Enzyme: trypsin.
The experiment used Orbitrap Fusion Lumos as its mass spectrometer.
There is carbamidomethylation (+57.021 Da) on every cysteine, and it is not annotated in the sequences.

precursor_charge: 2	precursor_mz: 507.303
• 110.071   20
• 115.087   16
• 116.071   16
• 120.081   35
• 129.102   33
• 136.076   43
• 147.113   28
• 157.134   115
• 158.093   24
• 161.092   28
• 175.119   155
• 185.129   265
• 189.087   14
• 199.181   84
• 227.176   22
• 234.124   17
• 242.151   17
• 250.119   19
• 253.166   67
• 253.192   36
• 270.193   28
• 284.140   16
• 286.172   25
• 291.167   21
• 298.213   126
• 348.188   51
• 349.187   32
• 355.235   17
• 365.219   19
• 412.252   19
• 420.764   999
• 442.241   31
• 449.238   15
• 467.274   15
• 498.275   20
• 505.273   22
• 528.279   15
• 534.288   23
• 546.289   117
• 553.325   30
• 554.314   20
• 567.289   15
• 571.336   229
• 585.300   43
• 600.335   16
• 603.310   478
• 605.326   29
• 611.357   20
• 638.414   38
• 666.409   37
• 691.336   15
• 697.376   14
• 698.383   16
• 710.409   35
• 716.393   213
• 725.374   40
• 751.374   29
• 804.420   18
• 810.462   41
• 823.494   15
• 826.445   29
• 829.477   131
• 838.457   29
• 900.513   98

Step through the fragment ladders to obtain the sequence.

Precursor at m/z 507.303 and 2+, hence neutral mass 1012.591 Da.

y series, C-terminal residue first, counted from water plus a proton (19.018):
y1 147.113: +128.095 = K
y3 291.167: +144.054 = possibly G + S (order not shown)
y4 348.188: +57.021 = G
y5 449.238: +101.050 = T
y6 546.289: +97.051 = P
y7 603.310: +57.021 = G
y8 716.393: +113.083 = L/I
y9 829.477: +113.084 = L/I
y10 900.513: +71.036 = A
From the last y ion up to MH+: 113.09 = L/I

The b-ion series, read from the N-terminus, with a start of 1.007 (one proton):
b2 185.129: +184.122 = possibly A + L/I (order not shown)
b3 298.213: +113.084 = L/I

Combined: LALLGPTG(144.054 Da)K. These steps give only the mass of each gap. Mass does not tell L from I, so L stands for either.

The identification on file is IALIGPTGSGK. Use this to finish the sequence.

144.054 = SG (calculated 144.053)
Calculated mass 1012.592 Da; observed 1012.591 Da.

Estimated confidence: very high, 99%
Interpreted peaks: 147.113 -> y(1), 291.167 -> y(3), 348.188 -> y(4), 449.238 -> y(5), 546.289 -> y(6), 603.310 -> y(7), 716.393 -> y(8), 829.477 -> y(9), 900.513 -> y(10), 185.129 -> b(2), 298.213 -> b(3), 129.102 -> y(1)-H2O, 528.279 -> y(6)-H2O, 585.300 -> y(7)-H2O, 698.383 -> y(8)-H2O, 157.134 -> a(2), 199.181 -> internal LI-CO, 227.176 -> internal LI, 355.235 -> internal ALIG